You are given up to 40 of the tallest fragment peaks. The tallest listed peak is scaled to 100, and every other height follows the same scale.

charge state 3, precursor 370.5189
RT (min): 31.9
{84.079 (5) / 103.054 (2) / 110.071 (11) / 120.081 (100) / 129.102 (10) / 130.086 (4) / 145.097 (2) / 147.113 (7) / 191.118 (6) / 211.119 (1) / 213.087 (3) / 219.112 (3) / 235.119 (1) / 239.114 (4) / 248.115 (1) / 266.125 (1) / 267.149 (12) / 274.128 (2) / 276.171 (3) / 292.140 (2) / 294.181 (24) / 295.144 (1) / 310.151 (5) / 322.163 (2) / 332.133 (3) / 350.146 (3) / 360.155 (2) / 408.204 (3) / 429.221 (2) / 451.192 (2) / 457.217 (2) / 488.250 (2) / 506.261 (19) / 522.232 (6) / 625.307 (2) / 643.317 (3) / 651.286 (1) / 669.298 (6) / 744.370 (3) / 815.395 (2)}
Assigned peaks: 147.113 [y1 +K], 294.181 [y2 +F], 506.261 [y4 +PD], 643.317 [y5 +H], 322.163 [y5^2+], 744.370 [y6 +T], 408.204 [y7^2+ +A], 295.144 [b2 +FF], 129.102 [y1-H2O], 130.086 [y1-NH3], 276.171 [y2-H2O], 488.250 [y4-H2O], 625.307 [y5-H2O], 267.149 [a2], 191.118 [int. FA-CO], 211.119 [int. TH-CO], 213.087 [int. PD], 219.112 [int. FA], 235.119 [int. HP], 239.114 [int. TH], 292.140 [int. ATH-H2O], 310.151 [int. ATH], 350.146 [int. HPD], 360.155 [int. PDF], 451.192 [int. THPD], 457.217 [int. FATH], 110.071 [imm(H)], 120.081 [imm(F)]
Match: FFATHPDFK
Estimated confidence: 0.99
Competing matches: none found
Modifications: none; Explained intensity: 88%; Cleavages seen: 6 of 8; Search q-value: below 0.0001; Protein match: Phosphoglucomutase (SMACR_04221, A0A8S8ZTC5); Measured neutral mass: 1108.535 Da; Residues whose order the peaks leave open: P6-D7

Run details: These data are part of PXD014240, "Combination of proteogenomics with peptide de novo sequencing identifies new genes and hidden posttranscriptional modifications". The origin of the sample is Sordaria macrospora. Proteins were subjected to digestion with trypsin.